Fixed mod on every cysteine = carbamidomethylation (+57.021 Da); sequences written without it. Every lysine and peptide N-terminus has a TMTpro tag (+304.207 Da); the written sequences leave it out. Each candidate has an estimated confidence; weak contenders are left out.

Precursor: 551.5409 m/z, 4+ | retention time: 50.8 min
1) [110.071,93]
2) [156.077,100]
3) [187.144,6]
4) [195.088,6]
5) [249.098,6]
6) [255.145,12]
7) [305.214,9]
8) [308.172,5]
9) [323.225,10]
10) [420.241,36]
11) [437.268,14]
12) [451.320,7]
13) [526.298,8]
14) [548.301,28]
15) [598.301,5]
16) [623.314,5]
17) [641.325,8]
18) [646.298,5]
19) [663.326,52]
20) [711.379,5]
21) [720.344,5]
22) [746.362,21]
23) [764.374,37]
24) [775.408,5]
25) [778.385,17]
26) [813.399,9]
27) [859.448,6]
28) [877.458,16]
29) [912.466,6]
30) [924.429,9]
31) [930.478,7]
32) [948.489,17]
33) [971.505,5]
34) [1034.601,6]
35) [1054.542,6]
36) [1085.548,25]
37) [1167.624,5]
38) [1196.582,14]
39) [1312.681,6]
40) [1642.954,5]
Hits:
#1 DQDTLIQHGIHDGLTVH	confident
Calculated monoisotopic mass: 2202.1354 Da
Precursor mass error: -0.4 ppm
Backbone bonds with an ion: 13 of 16
Protein match: Ubiquilin 2 (Ubqln2, D4AA63)
Position in protein: 83-99
Taxon: Rattus norvegicus
Cleavage: one end was not made by the enzyme
Residues whose order the peaks leave open: I6-Q7, G13-T15
Labelled peaks: 110.071 imm. H; 156.077 y1; 195.088 internal HG; 255.145 y2; 305.214 intact tag; 308.172 internal HGI; 420.241 b1; 526.298 y5; 548.301 b2; 598.301 y11-H2O^2; 623.314 y6-H2O; 641.325 y6; 646.298 b3-NH3; 663.326 b3; 711.379 y13-H2O^2; 746.362 b4-H2O; 764.374 b4; 778.385 y7; 859.448 b5-H2O; 877.458 b5; 930.478 y9-H2O; 948.489 y9; 1085.548 y10; 1196.582 y11-NH3; 1312.681 b9

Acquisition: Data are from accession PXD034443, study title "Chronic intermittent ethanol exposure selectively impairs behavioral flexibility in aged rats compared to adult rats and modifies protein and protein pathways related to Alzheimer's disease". The sample derives from Rattus norvegicus. Conditions of this sample: material: hippocampus; time: aged (70 weeks old at start); tmt mix: ethanol gavage and water gavage rats; fraction: 14. The digesting enzyme was trypsin. Spectra from Q Exactive HF.